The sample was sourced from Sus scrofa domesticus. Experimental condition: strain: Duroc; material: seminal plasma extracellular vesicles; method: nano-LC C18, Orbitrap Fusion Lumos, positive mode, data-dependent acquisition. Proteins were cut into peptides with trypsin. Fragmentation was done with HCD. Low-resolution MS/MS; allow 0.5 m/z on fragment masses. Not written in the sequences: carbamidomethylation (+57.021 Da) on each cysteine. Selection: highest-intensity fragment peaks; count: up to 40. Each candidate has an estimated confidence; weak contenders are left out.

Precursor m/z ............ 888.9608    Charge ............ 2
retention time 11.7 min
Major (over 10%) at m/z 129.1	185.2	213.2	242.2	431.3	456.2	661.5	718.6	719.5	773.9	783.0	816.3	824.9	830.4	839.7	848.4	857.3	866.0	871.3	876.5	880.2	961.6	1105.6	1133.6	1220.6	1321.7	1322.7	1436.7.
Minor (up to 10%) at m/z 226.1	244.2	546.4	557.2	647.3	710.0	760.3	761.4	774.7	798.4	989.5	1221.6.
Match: VIKDTS[+27.9949]GSISNTDRQK - 55%; or VIKDTSGS[+27.9949]ISNTDRQK - 30%; or anything else - 15%
Too few site-determining ions to place the modification firmly.
Observed mass: 1775.907 Da
Peaks accounted for, assuming the first: 431.3 -> y3; 546.4 -> y4; 647.3 -> y5; 761.4 -> y6; 848.4 -> y7; 961.6 -> y8; 1105.6 -> y10; 1220.6 -> y11; 1321.7 -> y12; 661.5 -> y12^2; 1436.7 -> y13; 783.0 -> y14^2; 839.7 -> y15^2; 213.2 -> b2; 456.2 -> b4; 557.2 -> b5; 129.1 -> y1-18; 710.0 -> y13-18^2; 773.9 -> y14-18^2; 798.4 -> b8-18; 185.2 -> a2; 830.4 -> y7-18 or y15-18^2; 880.2 -> precursor-18^2; 1221.6 -> y11 13C; 1322.7 -> y12 13C